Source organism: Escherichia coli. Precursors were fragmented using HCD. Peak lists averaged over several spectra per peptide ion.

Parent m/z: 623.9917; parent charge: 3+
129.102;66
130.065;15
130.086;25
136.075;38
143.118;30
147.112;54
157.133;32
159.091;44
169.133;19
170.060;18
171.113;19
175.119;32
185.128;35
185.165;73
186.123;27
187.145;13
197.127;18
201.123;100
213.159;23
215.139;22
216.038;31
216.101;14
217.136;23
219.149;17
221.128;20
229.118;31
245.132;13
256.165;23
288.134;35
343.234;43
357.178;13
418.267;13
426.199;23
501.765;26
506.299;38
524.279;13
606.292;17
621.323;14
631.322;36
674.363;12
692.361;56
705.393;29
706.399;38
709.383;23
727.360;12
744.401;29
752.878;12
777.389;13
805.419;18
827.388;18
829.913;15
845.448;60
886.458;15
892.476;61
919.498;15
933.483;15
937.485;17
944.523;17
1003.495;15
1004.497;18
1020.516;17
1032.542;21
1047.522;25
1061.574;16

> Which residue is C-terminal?
Lysine (K)

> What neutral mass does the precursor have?
Applying (m/z − 1.00728) × 3 yields 1868.953 Da.

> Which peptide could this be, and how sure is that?
VLH(+15.99)SAWLNSHYQTGLK [90%]; or VLHSAW(+15.99)LNSHYQTGLK [10%]

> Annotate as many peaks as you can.
147.112 = y(1), 418.267 = y(4), 709.383 = y(6), 933.483 = y(8), 1047.522 = y(9), 752.878 = y(13)^2, 213.159 = b(2), 524.279 = b(5), 937.485 = b(8), 777.389 = b(13)^2, 129.102 = y(1)-H2O, 130.086 = y(1)-NH3, 201.123 = y(4)-NH3^2, 692.361 = b(6)-H2O, 805.419 = b(7)-H2O, 185.165 = a(2), 136.075 = Y immonium, 159.091 = W immonium